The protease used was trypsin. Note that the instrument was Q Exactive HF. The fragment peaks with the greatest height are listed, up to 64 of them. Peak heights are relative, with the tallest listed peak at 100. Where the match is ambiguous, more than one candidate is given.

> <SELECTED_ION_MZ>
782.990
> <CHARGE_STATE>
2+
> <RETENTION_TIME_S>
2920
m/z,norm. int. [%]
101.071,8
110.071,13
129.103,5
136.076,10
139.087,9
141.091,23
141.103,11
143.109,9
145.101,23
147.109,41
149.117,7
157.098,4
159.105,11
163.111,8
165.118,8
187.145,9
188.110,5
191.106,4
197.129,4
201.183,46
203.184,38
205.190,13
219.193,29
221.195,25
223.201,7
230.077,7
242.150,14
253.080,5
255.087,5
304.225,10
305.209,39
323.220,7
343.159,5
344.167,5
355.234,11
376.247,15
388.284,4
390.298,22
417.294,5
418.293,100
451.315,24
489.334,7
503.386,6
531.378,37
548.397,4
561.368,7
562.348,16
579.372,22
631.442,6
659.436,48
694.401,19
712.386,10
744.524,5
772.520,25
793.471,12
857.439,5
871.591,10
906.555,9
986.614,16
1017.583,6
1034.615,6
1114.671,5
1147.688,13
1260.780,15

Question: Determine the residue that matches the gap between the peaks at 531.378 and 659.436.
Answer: Delta = 128.058; match: glutamine (Q) (residue mass 128.059).

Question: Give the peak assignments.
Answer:
| m/z | ion |
|---|---|
| 451.315 | y1 |
| 579.372 | y2 |
| 694.401 | y3 |
| 793.471 | y4 |
| 906.555 | y5 |
| 1034.615 | y6 |
| 1147.688 | y7 |
| 418.293 | b1 |
| 531.378 | b2 |
| 659.436 | b3 |
| 772.520 | b4 |
| 871.591 | b5 |
| 986.614 | b6 |
| 1114.671 | b7 |
| 562.348 | y2-NH3 |
| 1017.583 | y6-NH3 |
| 390.298 | a1 |
| 503.386 | a2 |
| 631.442 | a3 |
| 744.524 | a4 |
| 242.150 | internal IQ |
| 343.159 | internal VDQ |
| 355.234 | internal IQL |
| 101.071 | imm Q |
| 305.209 | whole tag |

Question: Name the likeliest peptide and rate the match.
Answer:
#1 [iTRAQ8plex]-IIQLVDQK[iTRAQ8plex] (confidence 0.99)

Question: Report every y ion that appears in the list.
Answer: y1, y2, y3, y4, y5, y6 and y7.

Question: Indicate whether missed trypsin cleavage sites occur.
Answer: No missed cleavages.